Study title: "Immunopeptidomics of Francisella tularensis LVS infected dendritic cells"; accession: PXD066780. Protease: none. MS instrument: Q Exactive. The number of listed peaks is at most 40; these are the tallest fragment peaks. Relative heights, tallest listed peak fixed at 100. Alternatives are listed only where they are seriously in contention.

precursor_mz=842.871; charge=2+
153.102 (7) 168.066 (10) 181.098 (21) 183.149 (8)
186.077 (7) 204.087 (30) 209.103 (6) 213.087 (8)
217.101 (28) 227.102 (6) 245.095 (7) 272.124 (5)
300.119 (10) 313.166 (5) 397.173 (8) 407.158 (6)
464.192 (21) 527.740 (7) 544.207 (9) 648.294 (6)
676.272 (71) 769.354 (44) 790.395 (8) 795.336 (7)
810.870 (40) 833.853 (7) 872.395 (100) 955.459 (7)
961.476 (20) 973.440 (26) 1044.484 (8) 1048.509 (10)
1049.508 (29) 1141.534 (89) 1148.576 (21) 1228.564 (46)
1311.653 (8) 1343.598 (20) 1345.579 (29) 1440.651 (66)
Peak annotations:
ion	m/z
y3	464.192
y5	676.272
y7	872.395
y8	973.440
y9	1044.484
y10	1141.534
y11	1228.564
y12	1343.598
y13	1440.651
b2	245.095
b5	544.207
b2-CH4SO	181.098
b8-H2O	795.336
a2	217.101
precursor-CH4SO^2+	810.870
int(PD)	213.087
int(PDS)	300.119
int(PPDS)	397.173
Ranked matches:
1. M(ox)PPDSPATPVPDRC(cam)E | high
Molecular formula: C69H109N19O26S2
Calculated monoisotopic mass: 1683.7233 Da
Bond coverage: 9 of 14
From protein: Matrix metalloproteinase-25 (Mmp25, Q3U435)
Protein positions: 358-372
Protein's organism: Mus musculus
Residues whose order the peaks leave open: M1-P2, P9-V10, P11-D12, R13-E15